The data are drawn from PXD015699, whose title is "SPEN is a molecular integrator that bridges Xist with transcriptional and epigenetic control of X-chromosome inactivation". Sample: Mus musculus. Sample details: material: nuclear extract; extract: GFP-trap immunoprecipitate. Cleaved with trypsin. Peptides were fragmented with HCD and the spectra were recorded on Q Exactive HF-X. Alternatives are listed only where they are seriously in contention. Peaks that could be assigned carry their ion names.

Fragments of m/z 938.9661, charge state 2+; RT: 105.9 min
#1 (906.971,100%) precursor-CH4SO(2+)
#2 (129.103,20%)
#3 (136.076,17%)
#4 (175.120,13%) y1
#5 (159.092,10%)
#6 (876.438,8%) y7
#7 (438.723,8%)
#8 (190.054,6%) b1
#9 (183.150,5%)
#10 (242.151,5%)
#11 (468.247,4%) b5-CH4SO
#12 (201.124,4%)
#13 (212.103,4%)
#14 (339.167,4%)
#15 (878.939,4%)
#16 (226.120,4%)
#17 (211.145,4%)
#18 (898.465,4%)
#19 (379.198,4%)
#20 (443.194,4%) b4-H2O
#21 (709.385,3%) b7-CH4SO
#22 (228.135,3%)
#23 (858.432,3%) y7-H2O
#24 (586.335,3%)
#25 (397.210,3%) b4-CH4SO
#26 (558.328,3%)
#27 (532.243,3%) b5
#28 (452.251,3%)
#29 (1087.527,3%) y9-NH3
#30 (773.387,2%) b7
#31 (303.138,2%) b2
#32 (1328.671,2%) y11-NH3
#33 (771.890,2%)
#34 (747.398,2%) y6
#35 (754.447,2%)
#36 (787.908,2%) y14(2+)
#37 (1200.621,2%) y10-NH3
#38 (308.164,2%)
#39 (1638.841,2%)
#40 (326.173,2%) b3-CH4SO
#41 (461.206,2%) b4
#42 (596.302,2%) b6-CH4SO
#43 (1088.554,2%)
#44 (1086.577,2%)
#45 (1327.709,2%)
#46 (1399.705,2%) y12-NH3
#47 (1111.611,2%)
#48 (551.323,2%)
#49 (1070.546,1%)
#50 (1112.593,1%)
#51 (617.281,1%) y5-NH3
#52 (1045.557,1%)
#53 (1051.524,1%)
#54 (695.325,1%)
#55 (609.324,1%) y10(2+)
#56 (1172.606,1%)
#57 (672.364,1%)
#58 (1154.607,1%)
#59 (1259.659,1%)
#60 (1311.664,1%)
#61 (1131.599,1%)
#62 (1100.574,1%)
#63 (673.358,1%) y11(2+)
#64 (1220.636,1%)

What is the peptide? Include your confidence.
[Acetyl]-M[Oxidation]ISAAQLLDELMGRDR
How sure: firm